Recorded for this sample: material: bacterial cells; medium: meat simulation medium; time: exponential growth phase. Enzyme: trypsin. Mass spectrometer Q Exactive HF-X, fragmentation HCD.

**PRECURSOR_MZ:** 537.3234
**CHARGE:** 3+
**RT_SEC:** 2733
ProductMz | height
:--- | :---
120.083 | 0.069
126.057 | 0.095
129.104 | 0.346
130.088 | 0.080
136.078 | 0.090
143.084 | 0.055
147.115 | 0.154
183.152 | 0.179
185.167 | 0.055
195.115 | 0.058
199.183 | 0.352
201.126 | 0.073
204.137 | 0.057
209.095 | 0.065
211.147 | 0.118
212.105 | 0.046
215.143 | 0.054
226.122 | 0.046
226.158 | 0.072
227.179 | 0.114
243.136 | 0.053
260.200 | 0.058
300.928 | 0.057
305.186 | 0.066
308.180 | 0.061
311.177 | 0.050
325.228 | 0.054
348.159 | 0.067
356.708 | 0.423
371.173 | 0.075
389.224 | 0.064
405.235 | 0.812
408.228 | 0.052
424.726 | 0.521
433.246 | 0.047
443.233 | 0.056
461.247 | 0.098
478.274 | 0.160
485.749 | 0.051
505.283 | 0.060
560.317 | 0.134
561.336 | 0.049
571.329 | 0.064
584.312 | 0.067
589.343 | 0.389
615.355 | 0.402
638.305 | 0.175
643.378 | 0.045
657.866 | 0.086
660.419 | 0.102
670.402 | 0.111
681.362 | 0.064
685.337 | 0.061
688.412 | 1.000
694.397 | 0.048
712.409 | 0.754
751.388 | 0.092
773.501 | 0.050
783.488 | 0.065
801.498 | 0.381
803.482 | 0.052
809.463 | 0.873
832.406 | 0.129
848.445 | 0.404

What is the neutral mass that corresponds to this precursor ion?
With 1.00728 as the proton mass, (m/z − 1.00728) × 3 = 1608.948 Da.

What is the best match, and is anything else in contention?
KPYSIVIPPPNVTGK
ID confidence: 0.99

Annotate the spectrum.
[(129.104, "y1-H2O"), (130.088, "y1-NH3"), (136.078, "imm Y"), (147.115, "y1"), (183.152, "internal-IP-CO"), (195.115, "b3²⁺"), (201.126, "internal-SI"), (204.137, "y2"), (211.147, "internal-IP"), (212.105, "internal-PN"), (226.158, "b2"), (305.186, "y3"), (308.180, "y6²⁺"), (311.177, "internal-PNV"), (348.159, "internal-PYS"), (356.708, "y7²⁺"), (389.224, "b3"), (405.235, "y8²⁺"), (408.228, "internal-PPNV"), (461.247, "internal-PYSI"), (505.283, "internal-PPPNV"), (560.317, "internal-PYSIV"), (571.329, "b5-H2O"), (589.343, "b5"), (615.355, "y6"), (660.419, "a6"), (670.402, "b6-H2O"), (688.412, "b6"), (694.397, "y7-H2O"), (712.409, "y7"), (773.501, "a7"), (783.488, "b7-H2O"), (801.498, "b7"), (809.463, "y8")]
Probably co-isolated: IIPLC[Carbamidomethyl]PYAK (2+), giving b2 227.179, y4 478.274, y5 638.305, y6 751.388, y7 848.445